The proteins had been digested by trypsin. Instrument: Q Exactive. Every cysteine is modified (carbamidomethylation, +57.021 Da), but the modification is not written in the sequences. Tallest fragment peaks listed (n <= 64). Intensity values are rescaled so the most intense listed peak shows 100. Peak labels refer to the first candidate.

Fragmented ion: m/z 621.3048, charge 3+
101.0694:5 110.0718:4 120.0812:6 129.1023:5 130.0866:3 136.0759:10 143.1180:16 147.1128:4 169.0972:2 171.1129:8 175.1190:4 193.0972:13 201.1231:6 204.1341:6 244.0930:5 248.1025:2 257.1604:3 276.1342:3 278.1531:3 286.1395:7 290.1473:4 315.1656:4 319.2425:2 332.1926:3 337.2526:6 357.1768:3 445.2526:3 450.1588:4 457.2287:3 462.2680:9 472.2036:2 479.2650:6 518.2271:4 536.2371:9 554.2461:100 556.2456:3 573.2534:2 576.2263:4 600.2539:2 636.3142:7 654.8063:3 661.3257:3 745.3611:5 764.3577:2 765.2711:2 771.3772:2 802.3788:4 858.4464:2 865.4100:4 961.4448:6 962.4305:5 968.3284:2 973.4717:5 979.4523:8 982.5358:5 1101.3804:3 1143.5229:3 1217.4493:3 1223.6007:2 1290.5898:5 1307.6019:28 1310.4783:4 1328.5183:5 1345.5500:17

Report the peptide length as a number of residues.
Residues: 16.

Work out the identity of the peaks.
Q immonium = 101.0694; y(1)-H2O = 129.1023; y(1)-NH3 = 130.0866; a(2) = 143.1180; y(1) = 147.1128; b(2) = 171.1129; y(2) = 278.1531; b(3) = 286.1395; y(4)-NH3 = 518.2271; y(6) = 764.3577; y(7) = 865.4100; y(8)-H2O = 961.4448; y(8)-NH3 = 962.4305; y(8) = 979.4523

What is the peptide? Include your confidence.
AVDLQDQINTQTQEMK
Confidence: almost certain, 99%

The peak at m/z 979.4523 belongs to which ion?
The signal at m/z 979.4523 is annotated y(8): the last 8 residues (NTQTQEMK), charge 1+.

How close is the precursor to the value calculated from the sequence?
Computed m/z 621.3035, giving +2.1 ppm error.

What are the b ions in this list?
b2 and b3.